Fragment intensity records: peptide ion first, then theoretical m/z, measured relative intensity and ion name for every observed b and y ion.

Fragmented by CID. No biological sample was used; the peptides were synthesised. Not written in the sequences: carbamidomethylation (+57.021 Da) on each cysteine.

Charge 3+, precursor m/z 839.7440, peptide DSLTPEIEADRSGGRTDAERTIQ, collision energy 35
259.16   1 "y4(2+)"
260.16   1 "y2"
316.15   2 "b3"
359.20   1 "y6(2+)"
361.21   1 "y3"
417.20   8 "b4"
467.24   1 "y8(2+)"
514.25   2 "b5"
517.31   13 "y4"
545.29   9 "y9(2+)"
602.31   4 "y11(2+)"
614.30   4 "b11(2+)"
643.29   2 "b6"
645.82   8 "y12(2+)"
646.35   8 "y5"
686.32   6 "b13(2+)"
714.83   22 "b14(2+)"
717.39   69 "y6"
723.87   100 "y13(2+)"
756.38   7 "b7"
781.39   4 "y14(2+)"
792.88   7 "b15(2+)"
816.91   10 "y15(2+)"
832.42   3 "y7"
843.41   17 "b16(2+)"
881.43   4 "y16(2+)"
885.42   4 "b8"
900.92   81 "b17(2+)"
933.46   12 "y8"
936.44   3 "b18(2+)"
937.97   5 "y17(2+)"
956.46   6 "b9"
1000.96   6 "b19(2+)"
1002.49   5 "y18(2+)"
1051.02   47 "y19(2+)"
1071.48   15 "b10"
1079.01   2 "b20(2+)"
1089.56   2 "y9"
1101.54   9 "y20(2+)"
1129.54   2 "b21(2+)"
1146.59   1 "y10"
1158.08   1 "y21(2+)"
1186.08   3 "b22(2+)"
1201.60   1 "y22(2+)"
1203.61   1 "y11"
1227.59   3 "b11"
1290.64   1 "y12"
1314.62   1 "b12"
1371.64   1 "b13"
1428.66   1 "b14"
1446.74   1 "y13"
1584.76   1 "b15"
1685.81   1 "b16"

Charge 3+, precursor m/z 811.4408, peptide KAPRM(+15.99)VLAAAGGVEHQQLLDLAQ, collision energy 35
227.15   1 "b4(2+)"
297.19   1 "b3"
331.20   2 "y3"
350.20   1 "b6(2+)"
442.26   1 "b8(2+)"
446.22   4 "y4"
453.29   1 "b4"
477.78   1 "b9(2+)"
513.30   3 "b10(2+)"
533.29   1 "y9(2+)"
559.31   2 "y5"
570.32   2 "b12(2+)"
597.81   1 "y10(2+)"
600.33   1 "b5"
619.86   3 "b13(2+)"
647.34   1 "y11(2+)"
672.39   3 "y6"
675.85   1 "y12(2+)"
684.38   2 "b14(2+)"
699.40   1 "b6"
704.36   3 "y13(2+)"
752.91   6 "b15(2+)"
775.40   29 "y15(2+)"
800.45   5 "y7"
810.92   1 "y16(2+)"
812.48   1 "b7"
816.94   1 "b16(2+)"
867.46   1 "y17(2+)"
880.96   8 "b17(2+)"
883.52   1 "b8"
917.00   2 "y18(2+)"
928.51   3 "y8"
937.51   20 "b18(2+)"
990.51   1 "y19(2+)"
994.05   51 "b19(2+)"
1025.59   1 "b10"
1051.56   48 "b20(2+)"
1065.57   2 "y9"
1068.57   1 "y20(2+)"
1082.61   1 "b11"
1108.10   63 "b21(2+)"
1139.64   1 "b12"
1143.62   100 "b22(2+)"
1152.61   3 "y22(2+)"
1194.61   1 "y10"
1238.70   1 "b13"
1293.68   1 "y11"
1350.70   1 "y12"
1367.75   1 "b14"
1407.72   1 "y13"
1478.76   1 "y14"
1504.81   1 "b15"
1632.86   1 "b16"
1760.92   1 "b17"

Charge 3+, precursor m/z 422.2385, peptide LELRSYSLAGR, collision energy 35
152.09   2 "y3(2+)"
175.12   1 "y1"
208.63   3 "y4(2+)"
232.14   11 "y2"
243.13   31 "b2"
252.15   4 "y5(2+)"
256.66   1 "b4(2+)"
300.18   1 "b5(2+)"
303.18   37 "y3"
333.68   1 "y6(2+)"
356.22   1 "b3"
377.20   1 "y7(2+)"
381.71   15 "b6(2+)"
416.26   36 "y4"
425.23   1 "b7(2+)"
455.25   6 "y8(2+)"
481.77   9 "b8(2+)"
503.29   38 "y5"
511.79   100 "y9(2+)"
512.32   57 "b4"
517.29   5 "b9(2+)"
576.31   19 "y10(2+)"
599.35   2 "b5"
666.36   1 "y6"
753.39   1 "y7"
762.41   4 "b6"
849.45   5 "b7"
909.49   1 "y8"
962.53   1 "b8"

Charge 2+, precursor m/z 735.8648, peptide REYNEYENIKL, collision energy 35
260.20   15 "y2"
286.15   1 "b2"
346.65   1 "b5(2+)"
373.28   3 "y3"
390.22   1 "y6(2+)"
428.19   1 "b6(2+)"
449.21   2 "b3"
454.74   1 "y7(2+)"
487.32   6 "y4"
492.71   3 "b7(2+)"
511.76   1 "y8(2+)"
549.73   6 "b8(2+)"
563.26   6 "b4"
593.29   1 "y9(2+)"
606.27   17 "b9(2+)"
616.37   2 "y5"
670.32   4 "b10(2+)"
692.30   26 "b5"
779.43   5 "y6"
855.36   21 "b6"
908.47   1 "y7"
984.41   29 "b7"
1022.52   1 "y8"
1098.45   46 "b8"
1185.58   1 "y9"
1211.53   100 "b9"
1314.62   1 "y10"
1339.63   2 "b10"

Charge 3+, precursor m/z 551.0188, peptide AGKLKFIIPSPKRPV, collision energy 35
186.12   2 "y3(2+)"
215.14   2 "y2"
250.17   1 "y4(2+)"
257.16   5 "b3"
298.70   18 "y5(2+)"
323.21   1 "b6(2+)"
342.21   6 "y6(2+)"
370.24   19 "b4"
371.24   9 "y3"
379.75   8 "b7(2+)"
390.74   43 "y7(2+)"
436.29   19 "b8(2+)"
447.28   8 "y8(2+)"
484.82   8 "b9(2+)"
498.34   10 "b5"
499.34   9 "y4"
528.33   23 "b10(2+)"
577.36   15 "y10(2+)"
596.39   40 "y5"
641.41   42 "y11(2+)"
645.41   8 "b6"
683.42   13 "y6"
697.95   39 "y12(2+)"
718.96   5 "b13(2+)"
758.49   24 "b7"
767.49   79 "b14(2+)"
780.47   100 "y7"
790.51   2 "y14(2+)"
871.58   53 "b8"
893.56   4 "y8"
1006.64   1 "y9"
1055.66   2 "b10"
1153.71   1 "y10"

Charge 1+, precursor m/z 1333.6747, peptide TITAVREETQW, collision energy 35
387.22   1 "b4"
434.20   1 "y3"
486.29   4 "b5"
563.25   2 "y4"
642.39   28 "b6"
692.29   2 "y5"
771.44   24 "b7"
848.39   15 "y6"
900.48   100 "b8"
947.46   14 "y7"
1001.53   21 "b9"
1018.50   31 "y8"
1119.54   14 "y9"
1129.58   100 "b10"
1232.63   12 "y10"

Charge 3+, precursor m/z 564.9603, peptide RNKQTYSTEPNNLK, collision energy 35
200.13   1 "b3(2+)"
260.20   4 "y2"
264.16   2 "b4(2+)"
271.15   6 "b2"
293.17   8 "y5(2+)"
314.68   6 "b5(2+)"
357.69   4 "y6(2+)"
374.24   7 "y3"
396.21   13 "b6(2+)"
399.25   19 "b3"
408.22   7 "y7(2+)"
439.73   13 "b7(2+)"
451.73   4 "y8(2+)"
488.28   6 "y4"
490.25   6 "b8(2+)"
527.30   22 "b4"
533.26   16 "y9(2+)"
554.77   26 "b9(2+)"
583.79   1 "y10(2+)"
585.34   100 "y5"
603.30   2 "b10(2+)"
628.35   9 "b5"
647.82   3 "y11(2+)"
660.32   13 "b11(2+)"
711.86   2 "y12(2+)"
714.38   30 "y6"
717.34   38 "b12(2+)"
768.89   3 "y13(2+)"
773.88   17 "b13(2+)"
791.42   10 "b6"
815.43   52 "y7"
878.45   4 "b7"
902.46   53 "y8"
979.50   2 "b8"
1065.52   7 "y9"
1108.54   4 "b9"
1166.57   2 "y10"
1294.63   1 "y11"

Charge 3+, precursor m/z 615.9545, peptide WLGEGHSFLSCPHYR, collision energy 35
175.12   1 "y1"
238.12   1 "y3(2+)"
286.65   2 "y4(2+)"
300.17   6 "b2"
338.18   2 "y2"
357.19   2 "b3"
366.67   2 "y5(2+)"
384.18   1 "b7(2+)"
410.18   2 "y6(2+)"
457.71   1 "b8(2+)"
466.72   2 "y7(2+)"
475.24   2 "y3"
486.23   3 "b4"
514.25   2 "b9(2+)"
540.26   2 "y8(2+)"
543.26   2 "b5"
557.77   2 "b10(2+)"
572.29   17 "y4"
583.77   4 "y9(2+)"
637.78   1 "b11(2+)"
652.30   2 "y10(2+)"
680.81   10 "y11(2+)"
686.31   1 "b12(2+)"
732.32   3 "y5"
745.34   3 "y12(2+)"
754.84   1 "b13(2+)"
767.35   1 "b7"
773.85   100 "y13(2+)"
819.36   5 "y6"
830.39   16 "y14(2+)"
836.37   2 "b14(2+)"
914.42   1 "b8"
932.44   2 "y7"
1027.50   1 "b9"
1079.51   1 "y8"
1114.53   1 "b10"
1166.54   1 "y9"

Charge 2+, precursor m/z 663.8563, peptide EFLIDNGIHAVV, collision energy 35
217.15   1 "y2"
277.12   6 "b2"
288.19   1 "y3"
298.18   1 "y6(2+)"
355.20   1 "y7(2+)"
390.20   9 "b3"
425.25   8 "y4"
469.26   1 "y9(2+)"
503.29   5 "b4"
520.26   1 "b9(2+)"
525.80   5 "y10(2+)"
538.33   3 "y5"
555.78   33 "b10(2+)"
595.36   6 "y6"
599.33   1 "y11(2+)"
605.32   100 "b11(2+)"
618.31   5 "b5"
709.40   8 "y7"
732.36   2 "b6"
789.38   1 "b7"
824.43   35 "y8"
902.46   3 "b8"
937.51   19 "y9"
1039.52   2 "b9"
1050.59   9 "y10"
1110.56   6 "b10"
1197.66   1 "y11"
1209.63   2 "b11"

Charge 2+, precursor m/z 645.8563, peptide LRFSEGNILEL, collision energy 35
261.14   8 "y2"
270.19   2 "b2"
317.17   1 "b5(2+)"
345.68   1 "b6(2+)"
374.23   8 "y3"
402.70   1 "b7(2+)"
417.26   1 "b3"
459.25   8 "b8(2+)"
487.31   2 "y4"
504.29   2 "b4"
515.79   16 "b9(2+)"
580.31   100 "b10(2+)"
589.31   3 "y10(2+)"
601.36   2 "y5"
633.34   5 "b5"
658.38   1 "y6"
690.36   1 "b6"
787.42   2 "y7"
804.40   7 "b7"
874.45   1 "y8"
917.48   32 "b8"
1021.52   3 "y9"
1030.57   45 "b9"
1159.61   4 "b10"
1177.62   1 "y10"

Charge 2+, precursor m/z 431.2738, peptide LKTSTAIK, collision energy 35
147.11   3 "y1"
242.19   23 "b2"
260.16   2 "y5(2+)"
260.20   2 "y2"
266.16   1 "b5(2+)"
310.68   1 "y6(2+)"
331.23   1 "y3"
343.23   4 "b3"
358.22   1 "b7(2+)"
374.73   20 "y7(2+)"
432.28   1 "y4"
519.31   9 "y5"
531.31   2 "b5"
602.35   10 "b6"
620.36   100 "y6"
715.43   8 "b7"
748.46   3 "y7"